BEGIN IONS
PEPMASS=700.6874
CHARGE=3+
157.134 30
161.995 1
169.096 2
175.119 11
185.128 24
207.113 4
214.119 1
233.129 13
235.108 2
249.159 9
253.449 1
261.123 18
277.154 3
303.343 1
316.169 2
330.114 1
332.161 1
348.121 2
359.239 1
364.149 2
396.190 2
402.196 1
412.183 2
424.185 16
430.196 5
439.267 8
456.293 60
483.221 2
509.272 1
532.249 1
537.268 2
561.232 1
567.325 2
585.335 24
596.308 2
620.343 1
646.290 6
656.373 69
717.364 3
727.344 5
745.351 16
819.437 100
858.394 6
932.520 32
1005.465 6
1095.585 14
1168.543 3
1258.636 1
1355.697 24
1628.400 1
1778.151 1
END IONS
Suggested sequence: AIMSEGGVPYYLYAEPAIR
Match confidence: high
Mods: none
Chemical formula: C97H146N22O28S
Calculated mass: 2099.0398 Da
Explained intensity: 95%
Bond coverage: 14 of 18
From protein: Acetyl-CoA synthetase (ADP-forming) (NVIE_024650, A0A060HJJ1)
Residues: 423-441
Precursor neutral mass: 2099.040 Da
Residues whose order the peaks leave open: A1-I2, S4-E5, A17-I18
Explained peaks: a2 (157.134), internal PA (169.096), y1 (175.119), b2 (185.128), internal YA-CO (207.113), internal GGV (214.119), internal PY-CO (233.129), internal YA (235.108), internal YL-CO (249.159), internal PY (261.123), internal YL (277.154), b3 (316.169), internal MSE-H2O (330.114), internal IMS (332.161), internal MSE (348.121), y3 (359.239), internal YAE (364.149), internal PYY (424.185), y4-NH3 (439.267), y4 (456.293), b5 (532.249), internal PYYL (537.268), y5-H2O (567.325), y5 (585.335), b7 (646.290), y6 (656.373), a8 (717.364), b8-H2O (727.344), b8 (745.351), y7 (819.437), y8 (932.520), b10 (1005.465), y9 (1095.585), b11 (1168.543), y10 (1258.636), y11 (1355.697)

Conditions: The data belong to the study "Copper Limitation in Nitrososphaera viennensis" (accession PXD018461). Sample: Nitrososphaera viennensis EN76. Sample details: strain: EN76; material: cells; treatment: copper limitation (TETA chelator); time: 13 days; extract: TRIzol protein extract. Enzyme used for proteolysis: trypsin. Spectrometer: Q Exactive Plus. The software merged each recognised isotope cluster into one peak at charge 1.